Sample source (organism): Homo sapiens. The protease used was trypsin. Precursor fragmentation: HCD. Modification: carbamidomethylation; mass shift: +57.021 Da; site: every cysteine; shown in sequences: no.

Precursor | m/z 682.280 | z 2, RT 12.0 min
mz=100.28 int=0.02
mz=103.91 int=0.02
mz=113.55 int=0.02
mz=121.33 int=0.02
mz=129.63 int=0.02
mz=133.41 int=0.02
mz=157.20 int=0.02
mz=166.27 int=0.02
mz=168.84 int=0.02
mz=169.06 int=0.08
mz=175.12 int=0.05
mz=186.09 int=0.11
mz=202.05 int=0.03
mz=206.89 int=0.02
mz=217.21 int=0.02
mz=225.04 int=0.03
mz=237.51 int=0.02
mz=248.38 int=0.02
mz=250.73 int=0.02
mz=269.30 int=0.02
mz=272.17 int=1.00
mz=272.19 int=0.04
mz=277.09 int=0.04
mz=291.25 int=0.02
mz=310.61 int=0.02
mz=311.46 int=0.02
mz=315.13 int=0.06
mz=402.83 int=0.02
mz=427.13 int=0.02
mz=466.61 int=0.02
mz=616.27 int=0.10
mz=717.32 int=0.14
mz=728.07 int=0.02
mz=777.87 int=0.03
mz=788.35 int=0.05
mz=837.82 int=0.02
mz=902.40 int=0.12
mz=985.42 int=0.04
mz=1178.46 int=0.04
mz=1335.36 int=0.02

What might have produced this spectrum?
GQEM(+15.99)NATGGDDPR [99%]

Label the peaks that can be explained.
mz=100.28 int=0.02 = none
mz=103.91 int=0.02 = none
mz=113.55 int=0.02 = none
mz=121.33 int=0.02 = none
mz=129.63 int=0.02 = none
mz=133.41 int=0.02 = none
mz=157.20 int=0.02 = none
mz=166.27 int=0.02 = none
mz=168.84 int=0.02 = none
mz=169.06 int=0.08 = b2-NH3
mz=175.12 int=0.05 = y1
mz=186.09 int=0.11 = b2
mz=202.05 int=0.03 = none
mz=206.89 int=0.02 = none
mz=217.21 int=0.02 = none
mz=225.04 int=0.03 = none
mz=237.51 int=0.02 = none
mz=248.38 int=0.02 = none
mz=250.73 int=0.02 = none
mz=269.30 int=0.02 = none
mz=272.17 int=1.00 = y2
mz=272.19 int=0.04 = none
mz=277.09 int=0.04 = internal EM(+15.99)
mz=291.25 int=0.02 = none
mz=310.61 int=0.02 = none
mz=311.46 int=0.02 = none
mz=315.13 int=0.06 = b3
mz=402.83 int=0.02 = none
mz=427.13 int=0.02 = none
mz=466.61 int=0.02 = none
mz=616.27 int=0.10 = y6
mz=717.32 int=0.14 = y7
mz=728.07 int=0.02 = none
mz=777.87 int=0.03 = none
mz=788.35 int=0.05 = y8
mz=837.82 int=0.02 = none
mz=902.40 int=0.12 = y9
mz=985.42 int=0.04 = none
mz=1178.46 int=0.04 = none
mz=1335.36 int=0.02 = none

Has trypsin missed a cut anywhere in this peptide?
Missed cleavages: none.

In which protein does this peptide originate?
E3 ubiquitin-protein ligase parkin (PRKN, O60260), residues 77 to 89.

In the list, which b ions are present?
b2 and b3.

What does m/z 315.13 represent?
The peak at m/z 315.13 is assigned to b3, which represents the first 3 residues (GQE), charge 1+.